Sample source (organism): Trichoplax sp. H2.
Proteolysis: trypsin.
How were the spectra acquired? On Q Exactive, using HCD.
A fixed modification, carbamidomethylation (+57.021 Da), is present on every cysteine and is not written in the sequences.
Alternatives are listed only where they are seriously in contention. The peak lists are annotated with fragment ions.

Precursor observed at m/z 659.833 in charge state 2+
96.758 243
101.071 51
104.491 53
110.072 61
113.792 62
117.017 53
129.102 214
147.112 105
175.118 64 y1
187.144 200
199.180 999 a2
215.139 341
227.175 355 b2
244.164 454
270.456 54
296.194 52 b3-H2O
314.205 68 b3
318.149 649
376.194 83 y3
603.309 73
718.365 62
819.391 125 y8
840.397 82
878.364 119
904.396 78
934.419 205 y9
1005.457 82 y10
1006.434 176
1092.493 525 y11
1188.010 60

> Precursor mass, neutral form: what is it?
1317.651 Da, from (m/z − 1.00728) × 2.

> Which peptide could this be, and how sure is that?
{"ILSADGDATVSNR": "near certain"}

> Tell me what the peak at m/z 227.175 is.
m/z 227.175 is b2: the first 2 residues (IL), charge 1+.

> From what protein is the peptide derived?
Activator of Hsp90 ATPase AHSA1-like N-terminal domain-containing protein (TRIADDRAFT_59786, B3S6F4, Trichoplax adhaerens), residues 61 to 73.

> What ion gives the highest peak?
The signal at m/z 199.180 corresponds to a2, namely the first 2 residues (IL), charge 1+, minus CO.